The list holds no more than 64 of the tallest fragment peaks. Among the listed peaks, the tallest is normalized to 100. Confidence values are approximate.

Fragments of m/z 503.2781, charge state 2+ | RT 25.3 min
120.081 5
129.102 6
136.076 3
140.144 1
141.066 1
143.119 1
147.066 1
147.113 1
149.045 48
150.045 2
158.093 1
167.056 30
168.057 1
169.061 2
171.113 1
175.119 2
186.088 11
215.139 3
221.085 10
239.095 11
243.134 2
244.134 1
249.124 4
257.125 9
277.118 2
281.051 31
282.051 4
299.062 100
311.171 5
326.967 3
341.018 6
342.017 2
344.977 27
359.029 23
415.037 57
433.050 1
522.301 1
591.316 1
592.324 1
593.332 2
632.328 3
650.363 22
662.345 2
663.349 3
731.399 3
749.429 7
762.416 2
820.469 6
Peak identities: 650.363 is y_6; 186.088 is b_2; 257.125 is b_3; 749.429 is y_7; 820.469 is y_8; 136.076 is imm. Y; 175.119 is y_1; 169.061 is b_2-NH3; 593.332 is y_5; 158.093 is a_2; 522.301 is y_4
Best hit: ANAVGAYLAR
Assignment confidence: strong, 90%
Modified residues: none; Chemical formula: C44H72N14O13; Intensity explained: 14%; Bonds covered: 6 of 9; Neutral mass: 1004.542 Da; Residues whose order the peaks leave open: A1-N2, Y7-A9

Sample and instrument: Protein cleavage by trypsin. Instrument and fragmentation method: LTQ Orbitrap Elite, HCD.